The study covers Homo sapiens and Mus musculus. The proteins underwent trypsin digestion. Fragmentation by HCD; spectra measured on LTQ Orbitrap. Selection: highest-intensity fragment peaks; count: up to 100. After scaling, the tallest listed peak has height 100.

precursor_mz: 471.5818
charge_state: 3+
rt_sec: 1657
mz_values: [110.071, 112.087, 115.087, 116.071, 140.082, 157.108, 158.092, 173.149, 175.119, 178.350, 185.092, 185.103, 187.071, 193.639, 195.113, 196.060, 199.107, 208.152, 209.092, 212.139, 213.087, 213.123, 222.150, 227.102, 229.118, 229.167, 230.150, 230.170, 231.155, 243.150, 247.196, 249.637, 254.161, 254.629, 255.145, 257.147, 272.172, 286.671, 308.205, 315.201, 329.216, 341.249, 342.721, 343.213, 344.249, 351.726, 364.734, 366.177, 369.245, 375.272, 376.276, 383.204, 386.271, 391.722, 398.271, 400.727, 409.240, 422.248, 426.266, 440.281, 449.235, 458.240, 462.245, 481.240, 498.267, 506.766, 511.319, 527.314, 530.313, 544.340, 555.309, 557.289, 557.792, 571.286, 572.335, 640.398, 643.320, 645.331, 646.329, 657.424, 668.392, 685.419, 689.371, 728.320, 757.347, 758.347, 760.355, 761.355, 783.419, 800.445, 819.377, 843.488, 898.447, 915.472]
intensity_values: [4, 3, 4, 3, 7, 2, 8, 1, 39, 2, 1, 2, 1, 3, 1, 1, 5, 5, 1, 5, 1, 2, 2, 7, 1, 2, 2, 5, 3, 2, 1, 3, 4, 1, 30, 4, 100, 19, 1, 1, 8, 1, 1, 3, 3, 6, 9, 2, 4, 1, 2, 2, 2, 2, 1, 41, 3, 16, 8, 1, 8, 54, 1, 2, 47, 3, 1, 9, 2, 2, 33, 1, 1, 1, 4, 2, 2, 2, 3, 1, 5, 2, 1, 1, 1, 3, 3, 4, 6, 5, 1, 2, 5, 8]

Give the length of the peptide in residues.
Number of residues: 10.

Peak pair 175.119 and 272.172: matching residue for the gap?
A difference of 97.053 is observed; it matches proline (P), residue mass 97.053.

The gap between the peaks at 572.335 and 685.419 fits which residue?
They sit 113.084 apart, and that matches leucine or isoleucine (L/I) (residue mass 113.084).

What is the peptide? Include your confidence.
(tmt)-RGELDDPEPR, confident, 99%

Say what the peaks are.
{"175.119": "y1", "272.172": "y2", "498.267": "y4", "249.637": "y4²⁺", "728.320": "y6", "386.271": "b1", "193.639": "b1²⁺", "222.150": "b2²⁺", "572.335": "b3", "286.671": "b3²⁺", "685.419": "b4", "343.213": "b4²⁺", "800.445": "b5", "400.727": "b5²⁺", "915.472": "b6", "458.240": "b6²⁺", "506.766": "b7²⁺", "571.286": "b8²⁺", "157.108": "y1-H2O", "158.092": "y1-NH3", "254.161": "y2-H2O", "255.145": "y2-NH3", "383.204": "y3-H2O", "481.240": "y4-NH3", "426.266": "b2-NH3", "555.309": "b3-NH3", "668.392": "b4-NH3", "783.419": "b5-NH3", "391.722": "b5-H2O²⁺", "898.447": "b6-NH3", "449.235": "b6-H2O²⁺", "544.340": "a3", "657.424": "a4", "185.092": "internal DP-CO", "187.071": "internal GE", "199.107": "internal PE-CO", "209.092": "internal PE-H2O", "213.087": "internal DP", "227.102": "internal PE", "229.118": "internal LD", "112.087": "Imm-R-NH3", "230.170": "whole tag"}

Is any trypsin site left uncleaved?
The enzyme failed to cut after R1, giving a count of 1.

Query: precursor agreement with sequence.
The calculated m/z is 471.5826, so the error is -1.6 ppm.

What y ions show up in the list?
y1, y2, y4 and y6.

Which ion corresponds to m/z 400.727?
Peak at m/z 400.727, assigned b5²⁺: the first 5 residues (RGELD), charge 2+.